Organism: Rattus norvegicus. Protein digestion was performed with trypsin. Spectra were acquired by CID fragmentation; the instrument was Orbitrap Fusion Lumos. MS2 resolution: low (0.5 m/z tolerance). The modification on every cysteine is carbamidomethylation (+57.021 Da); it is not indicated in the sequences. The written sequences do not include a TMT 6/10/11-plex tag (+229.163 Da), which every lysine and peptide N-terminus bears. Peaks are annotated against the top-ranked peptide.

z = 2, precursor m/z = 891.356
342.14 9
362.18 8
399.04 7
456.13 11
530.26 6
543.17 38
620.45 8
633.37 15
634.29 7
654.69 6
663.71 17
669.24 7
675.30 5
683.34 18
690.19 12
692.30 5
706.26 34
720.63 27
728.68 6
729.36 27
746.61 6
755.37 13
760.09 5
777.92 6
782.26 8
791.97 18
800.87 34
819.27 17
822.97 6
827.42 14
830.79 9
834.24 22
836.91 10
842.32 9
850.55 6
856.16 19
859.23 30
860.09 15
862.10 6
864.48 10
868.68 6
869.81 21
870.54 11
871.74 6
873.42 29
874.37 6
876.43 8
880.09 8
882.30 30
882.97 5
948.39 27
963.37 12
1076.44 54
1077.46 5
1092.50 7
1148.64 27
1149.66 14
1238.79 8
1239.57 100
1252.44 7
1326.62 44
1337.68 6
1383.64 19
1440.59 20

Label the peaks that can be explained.
y2 +CY at 342.14; y3 +G at 399.04; y4 +G at 456.13; y5 +S at 543.17; y6 +Y at 706.26; y7 +Q at 834.24; y8 +E at 963.37; y9 +E at 1092.50; y10 +C at 1252.44; b2 +NW at 530.26; b3 +C at 690.19; b4 +E at 819.27; b5 +E at 948.39; b6 +Q at 1076.44; b7 +Y at 1239.57; b8 +S at 1326.62; b9 +G at 1383.64; b10 +G at 1440.59; precursor-18^2+ at 882.30; b6 isotope at 1077.46

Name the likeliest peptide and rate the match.
NWCEEQYSGGCY - very high

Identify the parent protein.
Amine oxidase [flavin-containing] B (Maob, P19643), residues 387 to 398 (not unique: other genes encoding it, 1).

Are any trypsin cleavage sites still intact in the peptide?
None.

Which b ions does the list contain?
b2, b3, b4, b5, b6, b7, b8, b9 and b10.

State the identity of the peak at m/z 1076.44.
m/z 1076.44 corresponds to b6, i.e. the first 6 residues (NWCEEQ), charge 1+.